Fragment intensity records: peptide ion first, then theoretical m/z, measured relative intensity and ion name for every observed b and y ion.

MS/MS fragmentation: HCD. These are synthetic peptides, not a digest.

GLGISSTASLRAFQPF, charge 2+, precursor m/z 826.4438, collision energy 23
• 166.086/0.02 [y1]
• 228.134/0.05 [b3]
• 263.139/1.00 [y2]
• 341.218/0.07 [b4]
• 391.198/0.08 [y3]
• 428.250/0.04 [b5]
• 515.282/0.02 [b6]
• 538.266/0.01 [y4]
• 609.303/0.01 [y5]
• 616.330/0.02 [b7]
• 687.367/0.02 [b8]
• 695.378/0.17 [b14++]
• 741.391/0.02 [y14++]
• 743.904/0.04 [b15++]
• 765.404/0.06 [y6]
• 774.399/0.02 [b9]
• 878.488/0.02 [y7]
• 887.483/0.01 [b10]
• 965.520/0.07 [y8]
• 1036.557/0.06 [y9]
• 1043.584/0.03 [b11]
• 1114.621/0.02 [b12]
• 1137.605/0.04 [y10]
• 1224.637/0.06 [y11]
• 1261.690/0.09 [b13]
• 1311.669/0.11 [y12]
• 1389.749/0.37 [b14]

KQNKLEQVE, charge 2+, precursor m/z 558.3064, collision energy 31
• 148.060/0.42 [y1]
• 247.129/0.62 [y2]
• 257.161/0.08 [b2]
• 371.204/0.23 [b3]
• 375.187/0.11 [y3]
• 435.246/0.42 [b7++]
• 484.780/1.00 [b8++]
• 499.299/0.18 [b4]
• 612.383/0.17 [b5]
• 741.425/0.39 [b6]
• 745.409/0.09 [y6]
• 859.452/0.29 [y7]
• 869.484/0.41 [b7]
• 968.552/0.09 [b8]
• 987.511/0.31 [y8]

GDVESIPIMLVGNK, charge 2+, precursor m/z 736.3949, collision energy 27
• 272.124/0.08 [b3]
• 318.177/0.06 [y3]
• 401.167/0.05 [b4]
• 417.246/0.05 [y4]
• 436.257/0.03 [y8++]
• 488.199/0.06 [b5]
• 530.330/0.03 [y5]
• 601.283/0.05 [b6]
• 661.370/0.04 [y6]
• 774.454/0.01 [y7]
• 871.507/1.00 [y8]
• 984.591/0.08 [y9]
• 1071.623/0.16 [y10]
• 1200.666/0.07 [y11]

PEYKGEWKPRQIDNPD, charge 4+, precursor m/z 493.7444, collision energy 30
• 134.045/0.08 [y1]
• 227.103/0.17 [b2]
• 231.098/0.83 [y2]
• 352.666/0.02 [b6++]
• 390.166/0.04 [b3]
• 445.706/0.02 [b7++]
• 467.242/0.04 [b11+++]
• 504.937/0.04 [b12+++]
• 509.753/0.17 [b8++]
• 518.261/0.03 [b4]
• 543.279/0.47 [b13+++]
• 575.282/0.06 [b5]
• 581.293/1.00 [b14+++]
• 582.625/0.06 [y14+++]
• 636.330/0.02 [b10++]
• 700.359/0.02 [b11++]
• 704.325/0.07 [b6]
• 756.902/0.03 [b12++]
• 814.415/0.20 [b13++]
• 890.404/0.04 [b7]
• 1018.499/0.01 [b8]

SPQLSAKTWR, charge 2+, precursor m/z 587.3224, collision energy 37
• 175.119/0.19 [y1]
• 185.092/0.19 [b2]
• 313.151/0.19 [b3]
• 331.193/0.02 [y5++]
• 361.198/0.08 [y2]
• 374.709/0.05 [y6++]
• 426.235/0.08 [b4]
• 431.251/0.04 [y7++]
• 462.246/0.19 [y3]
• 495.280/0.05 [y8++]
• 513.267/0.01 [b5]
• 543.806/0.22 [y9++]
• 590.341/0.17 [y4]
• 661.378/0.27 [y5]
• 748.410/1.00 [y6]
• 861.494/0.74 [y7]
• 989.553/0.40 [y8]
• 999.526/0.02 [b9]